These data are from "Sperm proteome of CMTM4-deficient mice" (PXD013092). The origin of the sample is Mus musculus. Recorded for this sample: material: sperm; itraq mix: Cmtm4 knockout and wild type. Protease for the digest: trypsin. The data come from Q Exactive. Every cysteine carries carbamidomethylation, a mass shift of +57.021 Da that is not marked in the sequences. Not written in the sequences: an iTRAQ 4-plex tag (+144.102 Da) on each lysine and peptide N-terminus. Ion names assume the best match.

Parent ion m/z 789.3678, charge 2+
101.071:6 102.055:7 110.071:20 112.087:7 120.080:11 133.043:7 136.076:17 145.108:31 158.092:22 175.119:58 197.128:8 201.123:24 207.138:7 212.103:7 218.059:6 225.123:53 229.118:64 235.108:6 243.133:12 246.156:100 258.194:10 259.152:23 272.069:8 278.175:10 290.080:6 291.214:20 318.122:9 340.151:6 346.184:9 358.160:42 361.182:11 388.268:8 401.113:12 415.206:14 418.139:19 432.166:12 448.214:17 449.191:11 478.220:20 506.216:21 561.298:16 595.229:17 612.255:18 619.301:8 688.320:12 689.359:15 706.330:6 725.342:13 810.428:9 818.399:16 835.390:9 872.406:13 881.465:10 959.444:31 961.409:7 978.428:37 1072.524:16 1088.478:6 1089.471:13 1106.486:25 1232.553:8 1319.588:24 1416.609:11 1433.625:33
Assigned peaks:
175.12 → y(1)+
449.19 → y(4)+
612.26 → y(5)+
725.34 → y(6)+
872.41 → y(7)+
959.44 → y(8)+
1072.52 → y(9)+
1232.55 → y(10)+
1319.59 → y(11)+
259.15 → b(1)+
346.18 → b(2)+
506.22 → b(3)+
619.30 → b(4)+
706.33 → b(5)+
158.09 → y(1)-NH3+
318.12 → y(2)-NH3+
432.17 → y(4)-NH3+
595.23 → y(5)-NH3+
688.32 → b(5)-H2O+
835.39 → b(6)-H2O+
478.22 → a(3)+
112.09 → Imm-R-NH3
120.08 → Imm-F
133.04 → Imm-C(cam)
136.08 → Imm-Y
145.11 → cleaved tag
Assignment: NSCISFIYGGCR
How sure: high
Lower-ranked matches: none close
PTMs: only the fixed ones | Molecular formula: C64[13C]3H104N19[15N]O20S2 | Calculated mass: 1576.7248 Da | Precursor mass error: -2.4 ppm | Share of listed intensity explained: 38% | Source protein: Kunitz-type protease inhibitor 2 (Spint2, Q9WU03) | Species: Mus musculus | Stretches of unproven order: G9-C11